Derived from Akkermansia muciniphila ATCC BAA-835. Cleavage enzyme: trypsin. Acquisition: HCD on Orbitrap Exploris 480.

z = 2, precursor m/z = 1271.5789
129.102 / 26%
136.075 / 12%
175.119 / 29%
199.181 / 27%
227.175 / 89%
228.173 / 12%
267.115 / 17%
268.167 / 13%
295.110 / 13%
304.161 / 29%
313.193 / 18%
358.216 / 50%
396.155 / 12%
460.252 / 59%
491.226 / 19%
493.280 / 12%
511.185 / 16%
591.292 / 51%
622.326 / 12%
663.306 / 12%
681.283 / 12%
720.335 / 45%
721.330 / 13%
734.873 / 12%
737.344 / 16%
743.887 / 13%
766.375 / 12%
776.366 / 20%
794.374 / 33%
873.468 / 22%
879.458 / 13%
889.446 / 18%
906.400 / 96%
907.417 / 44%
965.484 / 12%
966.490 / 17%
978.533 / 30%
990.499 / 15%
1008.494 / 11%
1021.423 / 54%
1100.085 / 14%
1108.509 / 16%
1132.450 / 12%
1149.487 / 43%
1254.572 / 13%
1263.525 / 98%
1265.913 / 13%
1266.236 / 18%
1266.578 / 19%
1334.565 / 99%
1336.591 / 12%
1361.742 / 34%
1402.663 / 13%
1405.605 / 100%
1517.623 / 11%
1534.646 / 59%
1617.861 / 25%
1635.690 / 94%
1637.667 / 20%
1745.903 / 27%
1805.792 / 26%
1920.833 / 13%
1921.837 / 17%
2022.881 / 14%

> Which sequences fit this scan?
ILMYTDGLTEAANQDGEEMGVER
Conf.: 0.99
Could also be: n/a

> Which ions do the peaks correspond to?
1405.61 y13, 1334.57 y12, 1263.53 y11, 906.40 y8, 1635.69 y15, 227.18 b2, 460.25 y4, 1534.65 y14, 1021.42 y9, 591.29 y5, 358.22 b3, 720.34 y6, 1149.49 y10, 794.37 b7, 175.12 y1, 304.16 y2, 199.18 a2, 1805.79 y17, 776.37 b7-18, 889.45 b8-18, 1921.84 y18 M+1, 267.12 internal-MY-28, 511.19 internal-MYTD, 990.50 b9-18, 295.11 internal-MY, 1920.83 y18, 766.38 a7, 1132.45 y10-17, 622.33 b5, 396.16 internal-MYT, 136.08 immonium Y, 1517.62 y14-17

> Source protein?
Putative PAS/PAC sensor protein (Amuc_1516, B2ULF0), residues 470 to 492.

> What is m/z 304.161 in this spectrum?
The m/z 304.161 peak is y2, meaning the last 2 residues (ER), charge 1+.

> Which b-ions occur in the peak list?
b2, b3, b5 and b7.